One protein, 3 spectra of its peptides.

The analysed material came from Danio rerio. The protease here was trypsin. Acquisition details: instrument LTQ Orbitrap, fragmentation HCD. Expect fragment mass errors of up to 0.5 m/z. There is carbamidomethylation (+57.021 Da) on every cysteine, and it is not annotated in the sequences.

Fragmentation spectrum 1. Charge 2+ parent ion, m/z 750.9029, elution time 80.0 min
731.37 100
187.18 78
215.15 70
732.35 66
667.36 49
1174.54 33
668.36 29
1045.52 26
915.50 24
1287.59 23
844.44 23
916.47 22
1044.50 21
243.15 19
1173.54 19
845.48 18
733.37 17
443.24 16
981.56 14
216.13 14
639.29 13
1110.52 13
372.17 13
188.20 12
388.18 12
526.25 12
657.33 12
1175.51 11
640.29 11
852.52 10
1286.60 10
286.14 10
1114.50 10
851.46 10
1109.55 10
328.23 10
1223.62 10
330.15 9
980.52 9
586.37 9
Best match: TIIEEAIPM[+15.9949]VSGPK
Chance of being right: 90%
Marked peaks: 187.18 a(2) | 215.15 b(2) | 328.23 b(3) | 388.18 y(4) | 586.37 b(5) | 639.29 b(6)-18 | 657.33 b(6) | 731.37 y(7) | 844.44 y(8) | 915.50 y(9) | 1044.50 y(10) | 1173.54 y(11) | 1286.60 y(12)

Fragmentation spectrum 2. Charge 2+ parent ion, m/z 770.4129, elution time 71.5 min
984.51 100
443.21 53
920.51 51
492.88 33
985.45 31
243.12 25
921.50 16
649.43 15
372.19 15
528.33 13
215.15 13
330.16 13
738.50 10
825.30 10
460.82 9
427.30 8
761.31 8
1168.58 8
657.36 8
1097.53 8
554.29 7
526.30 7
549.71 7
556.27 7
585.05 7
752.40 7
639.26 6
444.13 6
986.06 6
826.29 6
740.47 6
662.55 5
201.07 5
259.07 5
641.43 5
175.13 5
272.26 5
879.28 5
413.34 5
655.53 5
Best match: IEEAIPM[+15.9949]VSGPKPR
Chance of being right: 95%
Marked peaks: 175.13 y(1) | 215.15 a(2) | 243.12 b(2) | 272.26 y(2) | 372.19 b(3) | 443.21 b(4) | 444.13 b(4) isotope | 492.88 y(9)^2 | 528.33 a(5) | 554.29 y(5) | 556.27 b(5) | 585.05 y(11)^2 | 641.43 y(6) | 649.43 y(12)^2 | 740.47 y(7) | 761.31 precursor-18^2 | 984.51 y(9) | 985.45 y(9) isotope | 1097.53 y(10) | 1168.58 y(11)

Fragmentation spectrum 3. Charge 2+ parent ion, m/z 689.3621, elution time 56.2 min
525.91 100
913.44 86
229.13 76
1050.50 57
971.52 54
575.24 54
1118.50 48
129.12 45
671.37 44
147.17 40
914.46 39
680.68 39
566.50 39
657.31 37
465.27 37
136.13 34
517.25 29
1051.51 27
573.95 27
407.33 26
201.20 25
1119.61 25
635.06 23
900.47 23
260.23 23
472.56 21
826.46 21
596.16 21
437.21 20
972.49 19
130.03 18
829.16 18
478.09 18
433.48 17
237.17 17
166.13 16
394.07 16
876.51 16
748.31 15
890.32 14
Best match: VEVHSYNAAFIK
Chance of being right: 99%
Marked peaks: 129.12 y(1)-18 | 136.13 Imm-Y | 147.17 y(1) | 201.20 a(2) | 229.13 b(2) | 260.23 y(2) | 407.33 y(3) | 437.21 a(4) | 465.27 b(4) | 525.91 y(9)^2 | 575.24 y(10)^2 | 680.68 precursor-18^2 | 826.46 y(7) | 900.47 b(8) | 913.44 y(8) | 914.46 y(8) isotope | 971.52 b(9) | 972.49 b(9) isotope | 1050.50 y(9) | 1051.51 y(9) isotope | 1118.50 b(10) | 1119.61 b(10) isotope

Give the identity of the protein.
Vitellogenin 7 precursor (vtg7, A3KMS4).

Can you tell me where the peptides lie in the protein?
TIIEEAIPMVSGPK (746-759), IEEAIPMVSGPKPR (748-761), VEVHSYNAAFIK (983-994).

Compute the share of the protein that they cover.
Of 1358 residues, they cover 28 (2%).